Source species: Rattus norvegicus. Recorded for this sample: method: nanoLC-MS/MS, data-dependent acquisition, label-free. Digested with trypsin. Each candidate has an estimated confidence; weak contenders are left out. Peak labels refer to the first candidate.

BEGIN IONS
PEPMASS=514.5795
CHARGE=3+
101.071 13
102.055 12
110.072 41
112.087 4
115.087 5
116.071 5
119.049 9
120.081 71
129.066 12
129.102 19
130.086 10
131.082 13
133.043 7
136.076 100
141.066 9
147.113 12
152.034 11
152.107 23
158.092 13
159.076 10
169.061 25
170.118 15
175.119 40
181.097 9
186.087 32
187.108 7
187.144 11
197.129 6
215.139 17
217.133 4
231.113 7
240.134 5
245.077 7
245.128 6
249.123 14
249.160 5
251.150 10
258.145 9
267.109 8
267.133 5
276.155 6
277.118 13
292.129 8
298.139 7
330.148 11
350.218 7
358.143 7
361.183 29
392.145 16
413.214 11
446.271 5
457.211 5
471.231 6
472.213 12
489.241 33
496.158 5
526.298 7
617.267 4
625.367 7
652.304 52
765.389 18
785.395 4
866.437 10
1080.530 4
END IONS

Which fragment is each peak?
101.071 [imm. Q]; 102.055 [imm. E]; 112.087 [imm. R-NH3]; 120.081 [imm. F]; 136.076 [imm. Y]; 158.092 [a2+]; 169.061 [b2-NH3+]; 175.119 [y1+]; 181.097 [y3++]; 186.087 [b2+]; 187.144 [int(TL-CO)]; 197.129 [int(TL-H2O)]; 215.139 [int(TL)]; 245.077 [int(ED)]; 249.123 [int(FE-CO)]; 277.118 [int(FE)]; 292.129 [int(YQ)]; 361.183 [y3+]; 392.145 [int(FED)]; 471.231 [y4-H2O+]; 472.213 [y4-NH3+]; 489.241 [y4+]; 652.304 [y5+]; 765.389 [y6+]; 866.437 [y7+]; 1080.530 [y9+]

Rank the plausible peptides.
GQFEDVTLYQGER 99%

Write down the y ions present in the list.
y1, y3, y4, y5, y6, y7 and y9.

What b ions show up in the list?
b2.